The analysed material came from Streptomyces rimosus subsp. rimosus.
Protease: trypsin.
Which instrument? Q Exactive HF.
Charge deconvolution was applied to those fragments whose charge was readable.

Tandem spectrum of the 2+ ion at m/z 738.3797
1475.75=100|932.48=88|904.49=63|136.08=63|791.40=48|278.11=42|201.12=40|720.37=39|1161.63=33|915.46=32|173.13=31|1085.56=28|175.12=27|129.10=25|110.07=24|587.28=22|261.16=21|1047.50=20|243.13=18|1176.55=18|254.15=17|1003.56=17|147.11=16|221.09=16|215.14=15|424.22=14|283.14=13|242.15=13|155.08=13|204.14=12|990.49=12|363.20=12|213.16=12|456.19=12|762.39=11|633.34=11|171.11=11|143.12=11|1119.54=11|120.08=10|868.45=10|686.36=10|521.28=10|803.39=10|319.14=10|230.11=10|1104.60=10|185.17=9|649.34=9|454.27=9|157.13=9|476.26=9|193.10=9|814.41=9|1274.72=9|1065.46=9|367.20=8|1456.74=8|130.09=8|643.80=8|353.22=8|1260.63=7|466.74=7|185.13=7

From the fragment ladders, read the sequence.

The precursor ion at m/z 738.3797 carries charge 2+, so its neutral mass is 1474.745 Da.

y series, C-terminal residue first, counted from water plus a proton (19.018):
y1 147.11: +128.09 = K
y2 261.16: +114.05 = N
y3 424.22: +163.06 = Y
y4 587.28: +163.06 = Y
y5 686.36: +99.08 = V
y6 814.41: +128.05 = Q
y7 915.46: +101.05 = T
y9 1085.56: +170.10 = a gap that may be A + V, or G + L/I (this step gives no order)
From the last y ion to the whole peptide (MH+): 390.19 = a gap (residues unknown)

b series, read from the N-terminus, beginning at a proton (1.007):
b2 221.09: +220.08 = a gap that may be G + Y (this step gives no order)
b3 278.11: +57.02 = G

From b 278.11, y 1085.56 and the neutral mass: 113.09 = L/I

What the steps support is {220.08}GL{170.10}TQVYYNK; they leave the rest open. Any L could be I.

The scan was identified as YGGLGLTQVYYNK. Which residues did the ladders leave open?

220.08 Da is YG, whose residues add up to 220.085.
170.10 Da is GL, whose residues add up to 170.106.
Total: 1474.746 Da calculated, 1474.745 Da from the precursor.

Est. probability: 99%
Fragment matches: y1-H2O = 129.10 | y1-NH3 = 130.09 | imm. Y = 136.08 | y1 = 147.11 | a2 = 193.10 | b2 = 221.09 | y2 = 261.16 | b3 = 278.11 | y3 = 424.22 | y4 = 587.28 | y5 = 686.36 | y6 = 814.41 | y7 = 915.46 | y9 = 1085.56 | precursor = 1475.75